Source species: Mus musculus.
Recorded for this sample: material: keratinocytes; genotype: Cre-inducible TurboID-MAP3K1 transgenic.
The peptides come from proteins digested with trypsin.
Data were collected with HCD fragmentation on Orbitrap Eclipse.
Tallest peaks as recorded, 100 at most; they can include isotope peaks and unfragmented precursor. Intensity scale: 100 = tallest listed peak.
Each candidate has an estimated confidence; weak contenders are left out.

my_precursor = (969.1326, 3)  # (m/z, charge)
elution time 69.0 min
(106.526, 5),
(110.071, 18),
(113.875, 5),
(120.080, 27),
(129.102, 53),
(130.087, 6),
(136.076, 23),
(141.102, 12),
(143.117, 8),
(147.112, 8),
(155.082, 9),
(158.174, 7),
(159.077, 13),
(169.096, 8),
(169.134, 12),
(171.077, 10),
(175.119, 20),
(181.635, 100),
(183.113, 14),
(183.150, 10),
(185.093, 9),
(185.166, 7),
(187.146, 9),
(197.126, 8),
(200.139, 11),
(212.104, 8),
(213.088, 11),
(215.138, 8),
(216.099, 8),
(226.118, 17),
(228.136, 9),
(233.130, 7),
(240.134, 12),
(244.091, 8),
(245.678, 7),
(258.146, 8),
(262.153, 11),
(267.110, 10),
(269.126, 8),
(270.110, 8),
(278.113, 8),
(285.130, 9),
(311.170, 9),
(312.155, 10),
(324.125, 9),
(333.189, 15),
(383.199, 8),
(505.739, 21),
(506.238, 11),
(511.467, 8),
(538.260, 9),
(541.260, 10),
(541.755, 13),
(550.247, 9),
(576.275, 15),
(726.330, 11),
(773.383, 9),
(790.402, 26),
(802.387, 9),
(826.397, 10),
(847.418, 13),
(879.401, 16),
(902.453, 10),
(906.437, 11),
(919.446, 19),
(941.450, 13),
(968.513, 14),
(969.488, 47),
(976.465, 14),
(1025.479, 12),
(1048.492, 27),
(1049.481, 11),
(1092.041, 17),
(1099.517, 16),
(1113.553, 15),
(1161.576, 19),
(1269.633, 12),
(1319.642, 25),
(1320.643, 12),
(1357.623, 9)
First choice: EH(+57.02)GYLGNLSAVASTEGTIEETLNEASR
Match confidence: 0.20
Also possible: (+57.02)-EHGYLGNLSAVASTEGTIEETLNEASR, probability 0.20; E(+57.02)HGYLGNLSAVASTEGTIEETLNEASR, probability 0.10
Too few site-determining ions to place the modification firmly.
Measured neutral mass: 2904.376 Da
Assigned peaks under the best match:
| m/z | ion |
|---|---|
| 175.119 | y1 |
| 262.153 | y2 |
| 333.189 | y3 |
| 576.275 | y5 |
| 790.402 | y7 |
| 919.446 | y8 |
| 1048.492 | y9 |
| 1161.576 | y10 |
| 1319.642 | y12 |
| 324.125 | b2 |
| 941.450 | b8 |
| 1099.517 | b10 |
| 1269.633 | b12 |
| 773.383 | y7-NH3 |
| 505.739 | b9-H2O²⁺ |
| 541.260 | b10-H2O²⁺ |
| 541.755 | b10-NH3²⁺ |
| 1049.481 | b20-H2O²⁺ |
| 1357.623 | b26-NH3²⁺ |
| 240.134 | int SAV-H2O |
| 258.146 | int SAV |
| 110.071 | imm H |
| 136.076 | imm Y |
| 506.238 | b9-H2O²⁺ 13C |
| 1320.643 | y12 13C |